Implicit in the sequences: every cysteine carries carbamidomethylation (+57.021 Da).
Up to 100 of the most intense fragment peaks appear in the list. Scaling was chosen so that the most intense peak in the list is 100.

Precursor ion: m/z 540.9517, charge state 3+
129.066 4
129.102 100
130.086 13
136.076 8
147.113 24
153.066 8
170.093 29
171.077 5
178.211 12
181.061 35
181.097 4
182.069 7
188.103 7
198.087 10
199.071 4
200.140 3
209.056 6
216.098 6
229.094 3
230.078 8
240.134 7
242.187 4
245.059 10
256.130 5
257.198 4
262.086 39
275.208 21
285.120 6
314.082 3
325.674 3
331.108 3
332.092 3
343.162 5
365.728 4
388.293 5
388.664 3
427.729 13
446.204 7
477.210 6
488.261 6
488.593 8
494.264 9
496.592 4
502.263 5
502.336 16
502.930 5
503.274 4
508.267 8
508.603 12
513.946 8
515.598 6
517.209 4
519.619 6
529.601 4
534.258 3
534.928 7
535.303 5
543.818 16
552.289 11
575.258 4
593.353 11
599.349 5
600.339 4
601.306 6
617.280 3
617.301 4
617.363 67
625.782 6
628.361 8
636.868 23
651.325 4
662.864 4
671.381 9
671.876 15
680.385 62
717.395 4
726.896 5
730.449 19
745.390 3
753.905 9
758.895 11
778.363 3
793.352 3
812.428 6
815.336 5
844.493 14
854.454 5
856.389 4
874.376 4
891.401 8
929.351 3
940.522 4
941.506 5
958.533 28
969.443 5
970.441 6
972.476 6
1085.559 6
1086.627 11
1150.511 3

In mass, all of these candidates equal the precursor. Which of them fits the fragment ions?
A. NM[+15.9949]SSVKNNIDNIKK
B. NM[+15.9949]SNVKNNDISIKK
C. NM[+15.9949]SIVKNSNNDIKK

A, peptide NM[+15.9949]SSVKNNIDNIKK. Matched b and y ion counts: 19 for A, 9 for B and 9 for C.

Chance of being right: 0.99
Assignments:
* 129.10 = y1-H2O
* 130.09 = y1-NH3
* 147.11 = y1
* 198.09 = b2-CH4SO
* 229.09 = int. NN
* 230.08 = int. DN
* 242.19 = int. IK
* 245.06 = b2-NH3
* 257.20 = y2-H2O
* 262.09 = b2
* 275.21 = y2
* 285.12 = b3-CH4SO
* 331.11 = b3-H2O
* 332.09 = b3-NH3
* 343.16 = int. NID
* 365.73 = y6++
* 388.29 = y3
* 446.20 = b8++
* 502.34 = y4
* 502.93 = y13+++
* 517.21 = b5-H2O
* 519.62 = precursor-CH4SO+++
* 535.30 = y9-NH3++
* 543.82 = y9++
* 593.35 = y10++
* 599.35 = y5-H2O
* 600.34 = y5-NH3
* 617.28 = b11++
* 617.36 = y5
* 628.36 = y11-NH3++
* 636.87 = y11++
* 671.38 = y12-H2O++
* 671.88 = y12-NH3++
* 680.39 = y12++
* 730.45 = y6
* 745.39 = y13-NH3++
* 753.91 = y13++
* 844.49 = y7
* 874.38 = b8-NH3
* 891.40 = b8
* 940.52 = y8-H2O
* 941.51 = y8-NH3
* 958.53 = y8
* 1086.63 = y9